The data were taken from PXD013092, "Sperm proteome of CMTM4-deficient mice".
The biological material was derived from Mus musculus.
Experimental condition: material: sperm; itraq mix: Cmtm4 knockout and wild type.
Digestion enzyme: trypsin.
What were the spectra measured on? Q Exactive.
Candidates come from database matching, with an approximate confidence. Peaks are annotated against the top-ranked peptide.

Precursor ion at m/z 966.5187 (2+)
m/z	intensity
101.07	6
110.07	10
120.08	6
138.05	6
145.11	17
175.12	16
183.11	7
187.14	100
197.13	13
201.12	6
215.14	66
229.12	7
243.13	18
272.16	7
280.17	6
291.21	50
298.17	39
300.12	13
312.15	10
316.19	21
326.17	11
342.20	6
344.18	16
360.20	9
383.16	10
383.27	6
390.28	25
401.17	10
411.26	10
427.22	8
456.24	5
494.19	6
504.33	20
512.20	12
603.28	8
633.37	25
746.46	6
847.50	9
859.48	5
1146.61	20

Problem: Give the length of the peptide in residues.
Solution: Length: 16 residues.

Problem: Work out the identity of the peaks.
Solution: 145.11: cleaved tag, 187.14: a2, 197.13: b2-18, 201.12: int(EV-28), 215.14: b2, 229.12: int(EV), 243.13: int(LE), 291.21: y1, 298.17: b3-18, 300.12: int(PSD), 316.19: b3, 326.17: int(VEP), 342.20: int(LEV), 344.18: int(TLE), 390.28: y2, 401.17: int(PSDT), 411.26: b4-18, 456.24: int(IENV), 504.33: y3, 633.37: y4, 746.46: y5, 847.50: y6, 1146.61: y9

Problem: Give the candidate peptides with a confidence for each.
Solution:
1. TITLEVEPSDTIENVK[+144.1021] (prob. 0.99)

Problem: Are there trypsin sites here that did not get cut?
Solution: Zero.

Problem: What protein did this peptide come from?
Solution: Ubiquitin-ribosomal protein eS31 fusion protein (Rps27a, P62983), residues 12 to 27; number of other genes with the same peptide: 6.